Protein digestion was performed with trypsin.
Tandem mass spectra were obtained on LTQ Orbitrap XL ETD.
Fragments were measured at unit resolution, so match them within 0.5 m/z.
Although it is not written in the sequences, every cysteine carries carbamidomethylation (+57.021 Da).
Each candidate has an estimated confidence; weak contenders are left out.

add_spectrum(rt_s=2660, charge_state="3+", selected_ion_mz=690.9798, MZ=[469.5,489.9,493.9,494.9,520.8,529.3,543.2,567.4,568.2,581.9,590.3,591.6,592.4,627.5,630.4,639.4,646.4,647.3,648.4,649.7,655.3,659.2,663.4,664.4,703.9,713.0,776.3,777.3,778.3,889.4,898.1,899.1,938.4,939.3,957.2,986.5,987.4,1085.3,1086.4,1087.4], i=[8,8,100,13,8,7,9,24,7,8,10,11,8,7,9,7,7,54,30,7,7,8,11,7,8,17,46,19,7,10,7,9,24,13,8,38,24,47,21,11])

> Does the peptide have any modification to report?
None.

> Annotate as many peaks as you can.
y5 590.3, y6 +G 647.3, y7 +E 776.3, y8 +I 889.4, y9 +P 986.5, y9 2+ 493.9, y10 2+ +F 567.4, b6 646.4, b8 +EY 938.4, b9 +F 1085.3, b9 2+ 543.2, b10 2+ +P 591.6, b12 2+ +IE 713.0, b11-H2O 2+ 639.4, b12-H2O 2+ 703.9, y7 isotope 777.3, b8 isotope 939.3, y9 isotope 987.4, b9 isotope 1086.4

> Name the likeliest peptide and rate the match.
KDEGSEEYFPIEGENATR, confident, 99%

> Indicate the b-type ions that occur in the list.
b6, b8, b9, b10 and b12.

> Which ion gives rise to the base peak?
The peak at m/z 493.9 is assigned to y9 2+, which represents the last 9 residues (PIEGENATR), charge 2+.